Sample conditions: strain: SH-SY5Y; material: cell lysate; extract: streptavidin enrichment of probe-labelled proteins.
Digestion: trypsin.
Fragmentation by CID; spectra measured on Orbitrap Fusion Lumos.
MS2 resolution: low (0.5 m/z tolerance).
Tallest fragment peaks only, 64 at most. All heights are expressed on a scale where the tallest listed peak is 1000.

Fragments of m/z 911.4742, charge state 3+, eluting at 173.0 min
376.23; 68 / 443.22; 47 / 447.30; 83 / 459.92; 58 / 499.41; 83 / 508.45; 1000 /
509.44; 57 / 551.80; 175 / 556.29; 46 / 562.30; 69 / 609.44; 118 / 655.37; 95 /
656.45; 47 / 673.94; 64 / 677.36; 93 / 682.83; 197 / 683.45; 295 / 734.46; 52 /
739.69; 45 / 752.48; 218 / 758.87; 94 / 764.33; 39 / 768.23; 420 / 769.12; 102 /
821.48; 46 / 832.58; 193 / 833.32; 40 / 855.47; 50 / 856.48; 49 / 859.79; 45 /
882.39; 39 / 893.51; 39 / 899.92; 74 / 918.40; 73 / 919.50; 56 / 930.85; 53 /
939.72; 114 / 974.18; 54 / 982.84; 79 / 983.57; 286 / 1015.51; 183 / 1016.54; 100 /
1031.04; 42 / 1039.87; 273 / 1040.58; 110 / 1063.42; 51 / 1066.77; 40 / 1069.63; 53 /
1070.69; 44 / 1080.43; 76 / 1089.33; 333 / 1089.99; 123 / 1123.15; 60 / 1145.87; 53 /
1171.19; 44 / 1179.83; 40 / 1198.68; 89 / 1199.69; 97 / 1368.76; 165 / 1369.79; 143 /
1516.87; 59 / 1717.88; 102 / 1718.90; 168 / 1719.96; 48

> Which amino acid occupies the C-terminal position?
K = lysine.

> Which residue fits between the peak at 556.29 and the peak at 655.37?
Gap 99.08: valine (V), residue mass 99.07.

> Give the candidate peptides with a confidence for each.
* TDLLIVLSDVEGLFDSPPGSDDAK[TMT6plex] - 99%

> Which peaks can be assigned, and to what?
y1 376.23; y2 447.30; y3 562.30; y4 677.36; y5 764.33; y6 821.48; y7 918.40; y7^2 459.92; y8 1015.51; y8^2 508.45; y9^2 551.80; y10^2 609.44; y11^2 682.83; y13^2 768.23; y14^2 832.58; y15^2 882.39; y16^2 939.72; y17^2 982.84; y18^2 1039.87; y19^2 1089.33; y20^2 1145.87; b4 443.22; b5 556.29; b6 655.37; b8 855.47; b10 1069.63; b11 1198.68; b13 1368.76; b16 1717.88; b14^2 or y13-18^2 758.87; b6 M+1 656.45; y8 M+1 1016.54; b10 M+1 1070.69; b13 M+1 1369.79